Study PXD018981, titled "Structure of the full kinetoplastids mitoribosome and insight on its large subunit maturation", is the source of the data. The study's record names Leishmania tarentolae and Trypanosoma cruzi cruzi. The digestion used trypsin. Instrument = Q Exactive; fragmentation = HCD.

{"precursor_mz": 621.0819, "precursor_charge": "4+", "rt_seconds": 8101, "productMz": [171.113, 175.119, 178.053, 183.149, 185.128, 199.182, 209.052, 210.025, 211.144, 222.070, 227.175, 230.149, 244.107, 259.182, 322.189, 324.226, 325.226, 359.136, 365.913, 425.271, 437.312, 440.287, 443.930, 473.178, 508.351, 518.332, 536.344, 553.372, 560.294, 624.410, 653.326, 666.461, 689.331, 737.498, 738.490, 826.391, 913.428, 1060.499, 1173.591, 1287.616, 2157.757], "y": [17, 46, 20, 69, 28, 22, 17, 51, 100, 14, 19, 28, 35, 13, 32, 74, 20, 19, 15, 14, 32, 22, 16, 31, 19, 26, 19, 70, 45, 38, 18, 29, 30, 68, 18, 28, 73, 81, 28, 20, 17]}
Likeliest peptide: TKPIIIAVDGWNLFSHETHFR
Conf.: near certain
Not ruled out: none
Mods: none; Elemental formula: C116H173N31O30; Error: +0.8 ppm; Intensity explained: 78%; Backbone bonds with an ion: 14 of 20; From protein: Small ribosomal subunit protein mS29 (LtaPh_1200400, A0A640KGW8); Taxon: Leishmania tarentolae; Precursor neutral mass: 2480.298 Da; Residues the ladder does not order: T1-K2, P3-I4, V8-W11, T18-H19
Fragment annotation:
171.113 int. AV
175.119 y1
183.149 int. PI-CO
185.128 int. IA
199.182 int. II-CO
211.144 int. PI
227.175 int. II
230.149 b2
244.107 int. GW
322.189 y2
324.226 int. PII
359.136 int. DGW
437.312 int. PIII
440.287 b4
473.178 int. DGWN
508.351 int. PIIIA
536.344 b5-NH3
553.372 b5
560.294 y4
666.461 b6
689.331 y5
737.498 b7
826.391 y6
913.428 y7
1060.499 y8
1173.591 y9
1287.616 y10